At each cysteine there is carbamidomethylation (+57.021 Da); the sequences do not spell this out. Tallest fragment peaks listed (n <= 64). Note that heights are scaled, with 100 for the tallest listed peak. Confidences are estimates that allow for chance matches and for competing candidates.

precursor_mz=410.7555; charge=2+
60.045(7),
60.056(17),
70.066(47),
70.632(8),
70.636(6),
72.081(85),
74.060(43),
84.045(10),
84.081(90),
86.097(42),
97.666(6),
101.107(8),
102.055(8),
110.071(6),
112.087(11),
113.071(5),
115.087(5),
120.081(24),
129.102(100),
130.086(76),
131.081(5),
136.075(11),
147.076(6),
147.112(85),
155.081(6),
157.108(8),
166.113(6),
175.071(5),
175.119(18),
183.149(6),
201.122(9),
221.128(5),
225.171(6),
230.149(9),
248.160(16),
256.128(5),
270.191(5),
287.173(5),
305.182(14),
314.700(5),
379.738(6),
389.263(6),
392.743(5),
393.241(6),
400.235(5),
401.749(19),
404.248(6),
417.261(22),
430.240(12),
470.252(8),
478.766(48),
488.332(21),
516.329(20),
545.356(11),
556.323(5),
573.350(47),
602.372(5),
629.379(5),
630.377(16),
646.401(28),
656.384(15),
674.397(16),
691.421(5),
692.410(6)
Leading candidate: RIFVGTK
How sure: 98%
Mods: none; Calculated monoisotopic mass: 819.4967 Da; Error: -0.3 ppm; Cleavages seen: 5 of 6
Fragment matches: [(147.11, "y1"), (248.16, "y2"), (305.18, "y3"), (404.25, "y4"), (270.19, "b2"), (417.26, "b3"), (516.33, "b4"), (573.35, "b5"), (674.40, "b6"), (129.10, "y1-H2O"), (130.09, "y1-NH3"), (230.15, "y2-H2O"), (287.17, "y3-H2O"), (400.24, "b3-NH3"), (556.32, "b5-NH3"), (656.38, "b6-H2O"), (389.26, "a3"), (488.33, "a4"), (545.36, "a5"), (646.40, "a6"), (401.75, "p-H2O^2"), (72.08, "immonium V"), (74.06, "immonium T"), (84.08, "immonium K-NH3"), (86.10, "immonium L/I"), (101.11, "immonium K"), (112.09, "immonium R-NH3"), (120.08, "immonium F")]

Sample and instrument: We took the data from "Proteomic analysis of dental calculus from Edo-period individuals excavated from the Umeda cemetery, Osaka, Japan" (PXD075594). Sample details: organism: Homo sapiens; material: dental calculus (archaeological). Protease for the digest: trypsin. Instrument: Q Exactive Plus; fragmentation: HCD.